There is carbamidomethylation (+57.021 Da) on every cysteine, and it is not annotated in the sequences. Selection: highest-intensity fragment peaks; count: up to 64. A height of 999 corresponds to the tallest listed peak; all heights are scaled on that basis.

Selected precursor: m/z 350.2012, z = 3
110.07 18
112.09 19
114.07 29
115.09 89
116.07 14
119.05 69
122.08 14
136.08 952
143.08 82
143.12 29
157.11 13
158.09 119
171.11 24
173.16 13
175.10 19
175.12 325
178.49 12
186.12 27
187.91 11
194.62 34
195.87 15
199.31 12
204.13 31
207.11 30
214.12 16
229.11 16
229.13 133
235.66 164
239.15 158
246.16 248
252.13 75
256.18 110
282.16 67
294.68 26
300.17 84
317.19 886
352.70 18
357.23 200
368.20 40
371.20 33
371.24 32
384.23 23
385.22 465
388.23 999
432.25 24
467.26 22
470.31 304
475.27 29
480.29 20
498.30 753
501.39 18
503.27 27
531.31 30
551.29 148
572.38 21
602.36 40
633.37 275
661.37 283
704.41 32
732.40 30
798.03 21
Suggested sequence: VRELYAAAR [firm]
Modified residues: none
Formula: C46H77N15O13
Calculated monoisotopic mass: 1047.5825 Da
Precursor mass error: -0.7 ppm
Protein match: Malonyl-CoA-acyl carrier protein transacylase, mitochondrial (MCAT, Q8IVS2)
Position in protein: 87-95
Protein's organism: Homo sapiens
Precursor neutral mass: 1047.582 Da
Peak identities: y1 = 175.12 | y2 = 246.16 | y3 = 317.19 | y4 = 388.23 | y4 2+ = 194.62 | y5 = 551.29 | y8 2+ = 475.27 | b2 = 256.18 | b3 = 385.22 | b4 = 498.30 | b5 = 661.37 | b6 = 732.40 | y1-H2O = 157.11 | y1-NH3 = 158.09 | y2-NH3 = 229.13 | y3-NH3 = 300.17 | y4-NH3 = 371.20 | b2-NH3 = 239.15 | b3-NH3 = 368.20 | b4-H2O = 480.29 | a3 = 357.23 | a4 = 470.31 | a5 = 633.37 | a6 = 704.41 | int(AA-CO) = 115.09 | int(AA) = 143.08 | int(AAA) = 214.12 | R-NH3 immonium = 112.09 | Y immonium = 136.08

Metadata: Taxon: Homo sapiens. Proteins were digested with trypsin. MS/MS fragmentation: HCD.